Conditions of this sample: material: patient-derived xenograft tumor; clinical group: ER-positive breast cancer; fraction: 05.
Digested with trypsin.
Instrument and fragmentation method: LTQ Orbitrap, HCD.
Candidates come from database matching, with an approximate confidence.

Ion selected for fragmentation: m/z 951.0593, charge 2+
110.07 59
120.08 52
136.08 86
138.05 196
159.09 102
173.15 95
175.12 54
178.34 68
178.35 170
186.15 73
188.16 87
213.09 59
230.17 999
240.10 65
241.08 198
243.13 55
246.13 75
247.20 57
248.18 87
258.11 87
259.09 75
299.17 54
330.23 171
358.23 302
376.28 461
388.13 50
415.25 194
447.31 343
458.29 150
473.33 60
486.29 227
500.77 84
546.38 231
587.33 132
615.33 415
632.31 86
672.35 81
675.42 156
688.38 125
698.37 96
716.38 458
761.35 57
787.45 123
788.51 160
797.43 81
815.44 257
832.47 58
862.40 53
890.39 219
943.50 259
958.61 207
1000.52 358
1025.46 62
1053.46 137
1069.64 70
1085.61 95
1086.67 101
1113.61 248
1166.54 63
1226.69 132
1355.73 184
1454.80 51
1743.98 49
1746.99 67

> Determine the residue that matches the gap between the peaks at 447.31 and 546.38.
Observed 99.07, residue mass 99.07, matched to valine (V).

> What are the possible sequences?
{"[+229.1629]-QGAETVQGLLEVAK[+229.1629]": "high"}

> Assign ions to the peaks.
230.17 → tag ion
240.10 → int(GAE-H2O)
243.13 → int(LE)
258.11 → int(GAE)
299.17 → int(QGL)
330.23 → a1
358.23 → b1
376.28 → y1
415.25 → b2
447.31 → y2
458.29 → a3
486.29 → b3
546.38 → y3
587.33 → a4
615.33 → b4
675.42 → y4
688.38 → a5
698.37 → b5-H2O
716.38 → b5
787.45 → a6
788.51 → y5
797.43 → b6-H2O
815.44 → b6
943.50 → b7
958.61 → y7
1000.52 → b8
1069.64 → y8-NH3
1085.61 → a9
1086.67 → y8
1113.61 → b9
1226.69 → b10
1355.73 → b11
1454.80 → b12

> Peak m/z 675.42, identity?
Identity of m/z 675.42: y4 - the last 4 residues (EVAK), charge 1+.

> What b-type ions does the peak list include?
b1, b2, b3, b4, b5, b6, b7, b8, b9, b10, b11 and b12.